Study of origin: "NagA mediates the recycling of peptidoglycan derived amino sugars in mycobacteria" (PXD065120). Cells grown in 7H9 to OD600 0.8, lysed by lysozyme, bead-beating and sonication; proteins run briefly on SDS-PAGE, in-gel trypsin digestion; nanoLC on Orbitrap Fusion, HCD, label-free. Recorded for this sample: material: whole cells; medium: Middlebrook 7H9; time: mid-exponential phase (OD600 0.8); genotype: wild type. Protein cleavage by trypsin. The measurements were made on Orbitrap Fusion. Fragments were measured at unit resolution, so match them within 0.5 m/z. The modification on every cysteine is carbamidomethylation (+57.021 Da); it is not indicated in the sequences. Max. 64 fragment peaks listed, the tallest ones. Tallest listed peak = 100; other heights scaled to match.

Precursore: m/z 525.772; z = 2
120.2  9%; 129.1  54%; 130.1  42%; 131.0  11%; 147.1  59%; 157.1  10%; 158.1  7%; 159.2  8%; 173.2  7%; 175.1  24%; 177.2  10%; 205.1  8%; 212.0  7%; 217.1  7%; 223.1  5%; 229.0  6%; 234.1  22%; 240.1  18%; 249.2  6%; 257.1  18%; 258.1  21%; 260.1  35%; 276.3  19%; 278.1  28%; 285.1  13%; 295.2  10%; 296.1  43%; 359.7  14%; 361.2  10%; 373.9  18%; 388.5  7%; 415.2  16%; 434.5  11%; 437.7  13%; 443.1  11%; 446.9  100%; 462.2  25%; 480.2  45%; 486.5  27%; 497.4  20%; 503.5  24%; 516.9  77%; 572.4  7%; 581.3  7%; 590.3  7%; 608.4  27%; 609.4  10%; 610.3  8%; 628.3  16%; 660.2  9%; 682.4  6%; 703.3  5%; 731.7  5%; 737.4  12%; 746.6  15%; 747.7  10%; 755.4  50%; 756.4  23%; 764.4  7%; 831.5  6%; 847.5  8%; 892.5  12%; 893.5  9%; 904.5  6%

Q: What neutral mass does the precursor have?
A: That works out to 1049.529 Da: (m/z − 1.00728) × 2.

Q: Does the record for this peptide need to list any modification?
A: Modifications to report: none.

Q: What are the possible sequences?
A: GTHFKGFEK, probability 0.99

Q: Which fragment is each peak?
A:
  446.9 y7++
  516.9 precursor-H2O++
  147.1 y1+
  129.1 y1-H2O+
  755.4 y6+
  480.2 y4+
  296.1 b3+
  278.1 b3-H2O+
  608.4 y5+
  462.2 y4-H2O+
  756.4 y6+ M+1
  258.1 y2-H2O+
  497.4 y8++
  276.3 y2+
  628.3 b6+
  415.2 a4+
  737.4 y6-H2O+
  892.5 y7+
  443.1 b4+
  609.4 y5+ M+1
  120.2 imm(F)
  893.5 y7+ M+1
  159.2 b2+
  590.3 y5-H2O+
  904.5 b8+

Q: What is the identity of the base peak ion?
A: The annotation at m/z 446.9 is y7++, which stands for the last 7 residues (HFKGFEK), charge 2+.

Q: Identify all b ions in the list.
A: b2, b3, b4, b6 and b8.

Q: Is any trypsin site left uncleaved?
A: 1 found, after K5.

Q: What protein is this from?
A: Ribonucleoside-diphosphate reductase subunit alpha 1 (nrdE1, P0CG99), residues 525 to 533.